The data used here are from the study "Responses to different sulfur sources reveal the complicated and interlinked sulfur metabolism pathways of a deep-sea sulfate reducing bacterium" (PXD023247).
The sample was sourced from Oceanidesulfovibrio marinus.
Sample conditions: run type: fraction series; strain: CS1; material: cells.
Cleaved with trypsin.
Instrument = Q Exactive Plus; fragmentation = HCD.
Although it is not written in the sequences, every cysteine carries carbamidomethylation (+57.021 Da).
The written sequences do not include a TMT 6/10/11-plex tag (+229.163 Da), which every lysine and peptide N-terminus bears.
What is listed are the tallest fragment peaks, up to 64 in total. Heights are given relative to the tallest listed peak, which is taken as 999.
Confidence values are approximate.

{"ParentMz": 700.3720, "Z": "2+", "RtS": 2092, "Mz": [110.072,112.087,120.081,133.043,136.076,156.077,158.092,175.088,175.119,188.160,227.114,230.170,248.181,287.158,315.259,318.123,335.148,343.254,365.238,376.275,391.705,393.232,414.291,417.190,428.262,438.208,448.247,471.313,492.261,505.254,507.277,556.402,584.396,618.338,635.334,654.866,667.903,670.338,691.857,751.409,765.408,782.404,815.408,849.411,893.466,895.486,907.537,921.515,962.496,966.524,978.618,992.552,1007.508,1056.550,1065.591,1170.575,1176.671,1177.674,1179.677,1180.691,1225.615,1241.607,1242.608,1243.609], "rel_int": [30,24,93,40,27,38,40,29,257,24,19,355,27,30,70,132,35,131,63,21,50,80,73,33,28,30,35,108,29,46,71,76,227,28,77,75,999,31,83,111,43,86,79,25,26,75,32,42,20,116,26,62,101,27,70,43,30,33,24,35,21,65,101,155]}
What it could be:
1) YNQFLAVCR (99%)
Elemental formula: C60[13C]4H99N16[15N]O16S; Calculated mass: 1398.7281 Da; Precursor mass error: +1.0 ppm; Intensity explained: 40%; Cleavages seen: 8 of 8; Species: Oceanidesulfovibrio marinus; Residues whose order the peaks leave open: none
Peak identities: 112.087 (imm R-NH3), 120.081 (imm F), 133.043 (imm C(cam)), 136.076 (imm Y), 158.092 (y1-NH3), 175.119 (y1), 230.170 (cleaved tag), 318.123 (y2-NH3), 335.148 (y2), 365.238 (a1), 393.232 (b1), 417.190 (y3-NH3), 505.254 (y4), 507.277 (b2), 618.338 (y5), 635.334 (b3), 691.857 (prec-NH3++), 765.408 (y6), 782.404 (b4), 893.466 (y7), 895.486 (b5), 966.524 (b6), 1007.508 (y8), 1065.591 (b7), 1225.615 (b8)
Likely co-fragmented peptide: IAGIPPEVM(+15.99)AR, charge 2, m/z 699.90; its peaks: 414.291 (b2), 471.313 (b3), 492.261 (y4), 584.396 (b4), 815.408 (y7), 1056.550 (y10)